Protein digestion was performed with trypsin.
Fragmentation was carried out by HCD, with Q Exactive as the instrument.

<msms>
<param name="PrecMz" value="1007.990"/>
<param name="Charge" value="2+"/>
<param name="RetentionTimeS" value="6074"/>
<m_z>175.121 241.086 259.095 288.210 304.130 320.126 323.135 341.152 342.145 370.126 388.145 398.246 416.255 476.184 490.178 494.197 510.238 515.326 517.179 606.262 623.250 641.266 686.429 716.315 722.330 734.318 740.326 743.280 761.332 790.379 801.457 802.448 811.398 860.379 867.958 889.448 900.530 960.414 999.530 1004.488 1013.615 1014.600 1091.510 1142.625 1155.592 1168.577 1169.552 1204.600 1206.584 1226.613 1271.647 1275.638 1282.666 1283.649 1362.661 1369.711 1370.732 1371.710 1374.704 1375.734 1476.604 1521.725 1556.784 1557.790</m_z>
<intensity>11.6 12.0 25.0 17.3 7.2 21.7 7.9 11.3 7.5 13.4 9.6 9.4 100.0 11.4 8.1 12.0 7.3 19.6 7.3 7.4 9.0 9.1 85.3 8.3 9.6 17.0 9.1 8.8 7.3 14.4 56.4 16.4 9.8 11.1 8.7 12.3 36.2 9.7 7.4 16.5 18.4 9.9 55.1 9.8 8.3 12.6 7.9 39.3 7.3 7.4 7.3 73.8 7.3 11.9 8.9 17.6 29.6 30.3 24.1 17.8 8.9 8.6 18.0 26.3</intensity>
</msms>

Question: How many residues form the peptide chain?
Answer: Peptide length = 19 residues.

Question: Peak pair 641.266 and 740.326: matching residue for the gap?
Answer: A difference of 99.060 is observed; it matches valine (V), residue mass 99.068.

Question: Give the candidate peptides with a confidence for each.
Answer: SSFGDFVALSDVC(cam)DVPTAK
Probability correct: 0.99

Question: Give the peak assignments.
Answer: 416.255 y4, 515.326 y5, 790.379 y7, 889.448 y8, 1004.488 y9, 1091.510 y10, 1204.600 y11, 1275.638 y12, 1374.704 y13, 494.197 b5, 641.266 b6, 740.326 b7, 398.246 y4-H2O, 304.130 b3-H2O, 476.184 b5-H2O, 623.250 b6-H2O, 722.330 b7-H2O, 320.126 internal-FGD

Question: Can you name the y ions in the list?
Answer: y4, y5, y7, y8, y9, y10, y11, y12 and y13.

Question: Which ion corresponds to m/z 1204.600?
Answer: The peak at m/z 1204.600 is the ion y11, which here means the last 11 residues (LSDVCDVPTAK), charge 1+.